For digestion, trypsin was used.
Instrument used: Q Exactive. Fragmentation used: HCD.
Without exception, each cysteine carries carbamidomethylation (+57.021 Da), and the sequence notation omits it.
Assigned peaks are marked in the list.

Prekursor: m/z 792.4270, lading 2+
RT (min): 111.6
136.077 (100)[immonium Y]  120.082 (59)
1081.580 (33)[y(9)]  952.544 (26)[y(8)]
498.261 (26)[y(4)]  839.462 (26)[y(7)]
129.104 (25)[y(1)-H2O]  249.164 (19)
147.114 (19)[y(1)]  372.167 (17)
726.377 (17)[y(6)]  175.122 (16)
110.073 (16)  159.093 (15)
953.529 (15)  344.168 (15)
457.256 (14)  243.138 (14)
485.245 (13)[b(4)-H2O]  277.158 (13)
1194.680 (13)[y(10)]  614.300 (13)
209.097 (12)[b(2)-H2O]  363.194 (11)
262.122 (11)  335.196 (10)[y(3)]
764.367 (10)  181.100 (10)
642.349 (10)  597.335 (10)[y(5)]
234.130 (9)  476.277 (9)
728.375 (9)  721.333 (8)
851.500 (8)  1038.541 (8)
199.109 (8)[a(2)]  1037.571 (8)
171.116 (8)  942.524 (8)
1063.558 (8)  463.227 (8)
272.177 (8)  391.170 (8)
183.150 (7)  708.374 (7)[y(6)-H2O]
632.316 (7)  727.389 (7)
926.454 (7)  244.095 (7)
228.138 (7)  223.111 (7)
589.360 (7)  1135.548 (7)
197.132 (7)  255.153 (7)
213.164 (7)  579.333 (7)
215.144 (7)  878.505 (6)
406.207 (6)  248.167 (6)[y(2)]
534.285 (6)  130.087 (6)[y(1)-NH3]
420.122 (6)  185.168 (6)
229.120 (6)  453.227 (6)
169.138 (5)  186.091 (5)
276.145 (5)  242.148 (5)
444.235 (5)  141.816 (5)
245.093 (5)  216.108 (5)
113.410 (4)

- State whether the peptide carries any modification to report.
  Modifications to report: none.

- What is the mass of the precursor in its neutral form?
  1582.839 Da [(m/z − 1.00728) × 2].

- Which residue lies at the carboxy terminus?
  Lysine (K)

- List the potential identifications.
  EPYLEILEVYSTK
Assignment confidence: 99%